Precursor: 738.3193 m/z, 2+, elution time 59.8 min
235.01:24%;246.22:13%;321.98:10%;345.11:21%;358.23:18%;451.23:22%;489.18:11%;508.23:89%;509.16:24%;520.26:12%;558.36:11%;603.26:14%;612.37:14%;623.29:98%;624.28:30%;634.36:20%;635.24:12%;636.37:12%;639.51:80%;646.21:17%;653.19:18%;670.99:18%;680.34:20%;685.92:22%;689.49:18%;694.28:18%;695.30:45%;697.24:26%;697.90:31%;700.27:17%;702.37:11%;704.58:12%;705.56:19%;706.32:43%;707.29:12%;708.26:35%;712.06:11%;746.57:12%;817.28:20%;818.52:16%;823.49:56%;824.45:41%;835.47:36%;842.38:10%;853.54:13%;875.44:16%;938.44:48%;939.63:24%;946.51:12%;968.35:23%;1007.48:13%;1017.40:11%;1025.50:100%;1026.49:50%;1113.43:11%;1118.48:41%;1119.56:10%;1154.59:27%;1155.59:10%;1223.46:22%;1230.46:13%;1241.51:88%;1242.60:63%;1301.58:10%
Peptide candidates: {"SM[+15.9949]SESDTVDYVAR": "99%"}
Modified residues: oxidation on M2
Precursor error: -0.4 ppm
Bond coverage: 11 of 12
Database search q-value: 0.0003
Peak labels: y2 (246.22); y3 (345.11); y4 (508.23); y5 (623.29); y7 (823.49); y8 (938.44); y9 (1025.50); y10 (1154.59); y11 (1241.51); y12++ (695.30); b2 (235.01); b3 (321.98); b4 (451.23); b6 (653.19); b9 (968.35); b11 (1230.46); b12 (1301.58); y9-H2O (1007.48); b10-H2O (1113.43); y4 isotope (509.16); y5 isotope (624.28); y8 isotope (939.63); y9 isotope (1026.49); y10 isotope (1155.59); y11 isotope (1242.60)

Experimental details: The study's record names Triticum aestivum and [Pennisetum] glaucum subsp. monodii. Sample details: extract: total protein, SDS-PAGE pre-fractionated, in-gel tryptic digest. Digested with trypsin. The peptide ions were fragmented by CID; the mass spectrometer was LTQ Orbitrap Elite. Low-resolution MS/MS; allow 0.5 m/z on fragment masses.